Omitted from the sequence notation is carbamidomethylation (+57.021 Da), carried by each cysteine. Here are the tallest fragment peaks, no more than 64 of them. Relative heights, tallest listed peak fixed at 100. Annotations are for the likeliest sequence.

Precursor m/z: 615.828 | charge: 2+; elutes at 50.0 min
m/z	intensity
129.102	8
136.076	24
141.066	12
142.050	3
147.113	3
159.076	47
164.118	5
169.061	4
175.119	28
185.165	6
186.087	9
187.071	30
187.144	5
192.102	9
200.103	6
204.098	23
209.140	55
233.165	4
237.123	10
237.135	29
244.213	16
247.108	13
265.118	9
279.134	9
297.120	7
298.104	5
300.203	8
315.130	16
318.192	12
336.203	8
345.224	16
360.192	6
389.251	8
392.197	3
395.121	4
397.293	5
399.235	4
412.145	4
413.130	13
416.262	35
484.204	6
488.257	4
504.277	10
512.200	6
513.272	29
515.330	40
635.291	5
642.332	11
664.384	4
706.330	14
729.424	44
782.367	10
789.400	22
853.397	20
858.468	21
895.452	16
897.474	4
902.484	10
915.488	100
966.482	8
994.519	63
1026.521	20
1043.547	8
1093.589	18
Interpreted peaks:
  994.519 y_8
  209.140 a_2
  237.135 b_2
  175.119 y_1
  136.076 immonium Y
  1093.589 y_9
  895.452 y_7
  318.192 b_3-18
  504.277 y_4
  782.367 y_6
  389.251 y_3
  336.203 b_3
Putative peptide: HVVIYDDLTR (99%)
Formula: C55H87N15O17
Calculated monoisotopic mass: 1229.6404 Da
Matched intensity: 28%
Organism: Entamoeba histolytica
Measured neutral mass: 1229.641 Da
Order not fixed by the main ion series: Y5-D6, L8-T9

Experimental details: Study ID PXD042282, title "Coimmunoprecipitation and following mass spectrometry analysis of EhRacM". The sample derives from Entamoeba histolytica HM-1:IMSS. Recorded for this sample: strain: HM-1:IMSS; material: trophozoites; genotype: HA-EhRacM overexpression; treatment: DSP crosslinking; medium: BIS medium; extract: anti-HA co-immunoprecipitation eluate. The proteins were cleaved with trypsin. The spectra were recorded on Orbitrap Fusion Lumos.